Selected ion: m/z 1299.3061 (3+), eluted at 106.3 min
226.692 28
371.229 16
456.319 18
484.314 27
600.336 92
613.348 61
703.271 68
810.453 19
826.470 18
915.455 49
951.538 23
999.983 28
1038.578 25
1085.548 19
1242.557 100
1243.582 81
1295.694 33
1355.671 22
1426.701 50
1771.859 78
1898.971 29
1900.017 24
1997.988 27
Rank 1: KGQWLPGLASPDYLDGSLPGDNGFDPLGLAEDPENLK
Confidence: 0.90
PTMs: none | Calculated mass: 3894.8952 Da | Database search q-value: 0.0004 | Protein match: Chlorophyll a-b binding protein, chloroplastic (A0A3Q7FU35) | Order not fixed by the main ion series: K1-L5, P6-A9, P11-L18, P19-D25, P26-L27, G28-L29, A30-D32, P33-K37
Ion assignments:
* 600.34 = y5
* 613.35 = b5
* 915.46 = y8
* 951.54 = b9
* 1038.58 = b10
* 1085.55 = y10
* 1295.69 = y12
* 1898.97 = b18
Further peaks fit a co-eluting peptide: ILGSLINDPTFALPYWNWDHPK (2+), giving b4 371.23, b5 484.31, b8 826.47, y11 1426.70, y14 1771.86

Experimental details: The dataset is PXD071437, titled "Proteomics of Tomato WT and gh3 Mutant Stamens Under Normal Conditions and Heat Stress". organism=Solanum lycopersicum. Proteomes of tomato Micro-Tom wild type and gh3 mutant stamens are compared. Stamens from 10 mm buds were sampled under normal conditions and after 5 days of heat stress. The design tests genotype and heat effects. Experimental condition: strain: Micro-Tom; material: stamens from 10 mm floral buds. The protease here was trypsin. Instrument of acquisition: Q Exactive.